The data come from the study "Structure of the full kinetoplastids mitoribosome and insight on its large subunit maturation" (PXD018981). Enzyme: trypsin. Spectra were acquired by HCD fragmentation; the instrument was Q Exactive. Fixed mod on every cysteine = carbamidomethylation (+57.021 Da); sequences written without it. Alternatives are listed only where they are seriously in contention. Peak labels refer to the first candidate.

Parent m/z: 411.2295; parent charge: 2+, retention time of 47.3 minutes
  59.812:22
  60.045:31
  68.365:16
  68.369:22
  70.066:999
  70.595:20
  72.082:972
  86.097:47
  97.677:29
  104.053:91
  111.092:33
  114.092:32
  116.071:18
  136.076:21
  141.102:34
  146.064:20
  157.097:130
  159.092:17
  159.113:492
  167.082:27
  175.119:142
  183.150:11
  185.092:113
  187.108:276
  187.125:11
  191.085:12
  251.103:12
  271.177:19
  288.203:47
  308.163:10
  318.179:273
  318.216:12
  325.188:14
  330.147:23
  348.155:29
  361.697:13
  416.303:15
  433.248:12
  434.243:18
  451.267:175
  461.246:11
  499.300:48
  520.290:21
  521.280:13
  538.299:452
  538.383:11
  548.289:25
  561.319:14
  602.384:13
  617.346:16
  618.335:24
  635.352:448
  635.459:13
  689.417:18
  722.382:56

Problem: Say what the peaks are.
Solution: 175.119 [y1], 288.203 [y2], 451.267 [y3], 538.299 [y4], 635.352 [y5], 318.179 [y5^2], 722.382 [y6], 361.697 [y6^2], 187.108 [b2], 271.177 [y2-NH3], 434.243 [y3-NH3], 520.290 [y4-H2O], 617.346 [y5-H2O], 159.113 [a2], 157.097 [internal SP-CO], 167.082 [internal SP-H2O], 185.092 [internal SP], 251.103 [internal SY], 330.147 [internal PSY-H2O], 348.155 [internal PSY], 60.045 [imm S], 70.066 [imm P], 72.082 [imm V], 86.097 [imm L/I], 136.076 [imm Y]

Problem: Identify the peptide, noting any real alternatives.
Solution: VSPSYLR
Posterior probability: 0.99

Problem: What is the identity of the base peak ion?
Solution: m/z 70.066 corresponds to imm P, i.e. the immonium ion of proline.

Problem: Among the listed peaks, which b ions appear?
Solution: b2.

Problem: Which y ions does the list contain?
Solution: y1, y2, y3, y4, y5 and y6.